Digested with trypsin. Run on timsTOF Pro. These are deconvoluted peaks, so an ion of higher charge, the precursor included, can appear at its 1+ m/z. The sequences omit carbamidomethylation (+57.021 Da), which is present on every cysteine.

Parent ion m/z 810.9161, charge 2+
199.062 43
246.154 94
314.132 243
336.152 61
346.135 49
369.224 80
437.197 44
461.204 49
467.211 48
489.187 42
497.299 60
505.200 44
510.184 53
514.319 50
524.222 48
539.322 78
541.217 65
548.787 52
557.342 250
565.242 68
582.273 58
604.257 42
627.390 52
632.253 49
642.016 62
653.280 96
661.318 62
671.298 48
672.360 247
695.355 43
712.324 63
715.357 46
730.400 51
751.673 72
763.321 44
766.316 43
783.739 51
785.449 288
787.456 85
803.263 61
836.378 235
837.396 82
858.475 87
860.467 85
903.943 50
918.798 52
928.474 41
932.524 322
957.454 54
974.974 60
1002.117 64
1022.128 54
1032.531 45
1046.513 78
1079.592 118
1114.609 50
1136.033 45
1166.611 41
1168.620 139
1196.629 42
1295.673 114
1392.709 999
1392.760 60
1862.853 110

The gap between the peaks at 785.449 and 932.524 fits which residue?
The gap amounts to 147.075; the matching residue is phenylalanine (F) at residue mass 147.068.

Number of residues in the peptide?
It has 14 residues.

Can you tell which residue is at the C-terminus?
R (arginine).

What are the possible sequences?
EVPESFFIDPLTAR
ID confidence: very high, 99%
Alternatives: none

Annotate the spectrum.
y2	246.154
PES internal	314.132
b4-H2O	437.197
PESF internal	461.204
y5-H2O	539.322
y5	557.342
b6-H2O	671.298
y6	672.360
y7	785.449
b7	836.378
y8	932.524
y9	1079.592
y10	1166.611
y11	1295.673
y12	1392.709

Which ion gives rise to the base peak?
m/z 1392.709 = y12; the last 12 residues (PESFFIDPLTAR), charge 1+.

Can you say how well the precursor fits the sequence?
The error is -1.2 ppm, given a calculated m/z of 810.9170.

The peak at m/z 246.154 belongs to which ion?
That's y2 at m/z 246.154, in other words the last 2 residues (AR), charge 1+.